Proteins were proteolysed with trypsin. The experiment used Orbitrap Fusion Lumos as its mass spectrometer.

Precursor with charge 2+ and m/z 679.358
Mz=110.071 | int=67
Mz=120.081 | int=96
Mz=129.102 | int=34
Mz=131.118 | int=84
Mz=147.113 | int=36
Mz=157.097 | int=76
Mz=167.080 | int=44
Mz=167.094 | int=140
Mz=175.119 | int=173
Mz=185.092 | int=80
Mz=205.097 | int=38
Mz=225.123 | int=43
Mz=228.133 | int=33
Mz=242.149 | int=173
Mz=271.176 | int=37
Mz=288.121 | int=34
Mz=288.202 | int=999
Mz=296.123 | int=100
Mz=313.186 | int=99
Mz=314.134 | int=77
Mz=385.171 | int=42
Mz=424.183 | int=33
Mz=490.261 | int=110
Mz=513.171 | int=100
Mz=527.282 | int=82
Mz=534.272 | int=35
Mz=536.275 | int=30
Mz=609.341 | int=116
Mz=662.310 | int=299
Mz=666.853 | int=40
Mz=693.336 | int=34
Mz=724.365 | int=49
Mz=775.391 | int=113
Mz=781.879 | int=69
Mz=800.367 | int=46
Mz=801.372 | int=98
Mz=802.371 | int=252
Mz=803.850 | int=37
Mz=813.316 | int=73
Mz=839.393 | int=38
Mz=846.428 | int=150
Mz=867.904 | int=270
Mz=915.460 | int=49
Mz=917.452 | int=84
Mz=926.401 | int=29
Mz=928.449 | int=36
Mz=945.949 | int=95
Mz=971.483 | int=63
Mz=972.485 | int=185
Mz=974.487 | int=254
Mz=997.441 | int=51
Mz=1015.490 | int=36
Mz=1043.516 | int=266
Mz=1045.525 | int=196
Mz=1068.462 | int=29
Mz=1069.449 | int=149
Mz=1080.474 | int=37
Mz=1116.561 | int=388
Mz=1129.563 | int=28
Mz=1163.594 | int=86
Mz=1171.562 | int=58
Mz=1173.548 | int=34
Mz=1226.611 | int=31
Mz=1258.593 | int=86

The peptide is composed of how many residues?
It contains 14 residues.

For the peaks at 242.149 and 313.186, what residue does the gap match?
The gap is 71.037, which matches alanine (A), residue mass 71.037.

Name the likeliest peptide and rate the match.
LQAAGAALGDVSER, 99%

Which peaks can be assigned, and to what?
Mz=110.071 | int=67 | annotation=?
Mz=120.081 | int=96 | annotation=?
Mz=129.102 | int=34 | annotation=?
Mz=131.118 | int=84 | annotation=?
Mz=147.113 | int=36 | annotation=?
Mz=157.097 | int=76 | annotation=?
Mz=167.080 | int=44 | annotation=?
Mz=167.094 | int=140 | annotation=?
Mz=175.119 | int=173 | annotation=y1
Mz=185.092 | int=80 | annotation=?
Mz=205.097 | int=38 | annotation=?
Mz=225.123 | int=43 | annotation=b2-NH3
Mz=228.133 | int=33 | annotation=?
Mz=242.149 | int=173 | annotation=b2
Mz=271.176 | int=37 | annotation=?
Mz=288.121 | int=34 | annotation=?
Mz=288.202 | int=999 | annotation=?
Mz=296.123 | int=100 | annotation=?
Mz=313.186 | int=99 | annotation=b3
Mz=314.134 | int=77 | annotation=?
Mz=385.171 | int=42 | annotation=?
Mz=424.183 | int=33 | annotation=?
Mz=490.261 | int=110 | annotation=y4
Mz=513.171 | int=100 | annotation=?
Mz=527.282 | int=82 | annotation=?
Mz=534.272 | int=35 | annotation=?
Mz=536.275 | int=30 | annotation=?
Mz=609.341 | int=116 | annotation=?
Mz=662.310 | int=299 | annotation=y6
Mz=666.853 | int=40 | annotation=?
Mz=693.336 | int=34 | annotation=?
Mz=724.365 | int=49 | annotation=?
Mz=775.391 | int=113 | annotation=y7
Mz=781.879 | int=69 | annotation=?
Mz=800.367 | int=46 | annotation=?
Mz=801.372 | int=98 | annotation=?
Mz=802.371 | int=252 | annotation=?
Mz=803.850 | int=37 | annotation=?
Mz=813.316 | int=73 | annotation=?
Mz=839.393 | int=38 | annotation=?
Mz=846.428 | int=150 | annotation=y8
Mz=867.904 | int=270 | annotation=?
Mz=915.460 | int=49 | annotation=?
Mz=917.452 | int=84 | annotation=?
Mz=926.401 | int=29 | annotation=?
Mz=928.449 | int=36 | annotation=?
Mz=945.949 | int=95 | annotation=?
Mz=971.483 | int=63 | annotation=?
Mz=972.485 | int=185 | annotation=?
Mz=974.487 | int=254 | annotation=y10
Mz=997.441 | int=51 | annotation=?
Mz=1015.490 | int=36 | annotation=?
Mz=1043.516 | int=266 | annotation=?
Mz=1045.525 | int=196 | annotation=y11
Mz=1068.462 | int=29 | annotation=?
Mz=1069.449 | int=149 | annotation=?
Mz=1080.474 | int=37 | annotation=?
Mz=1116.561 | int=388 | annotation=y12
Mz=1129.563 | int=28 | annotation=?
Mz=1163.594 | int=86 | annotation=?
Mz=1171.562 | int=58 | annotation=?
Mz=1173.548 | int=34 | annotation=?
Mz=1226.611 | int=31 | annotation=y13-H2O
Mz=1258.593 | int=86 | annotation=?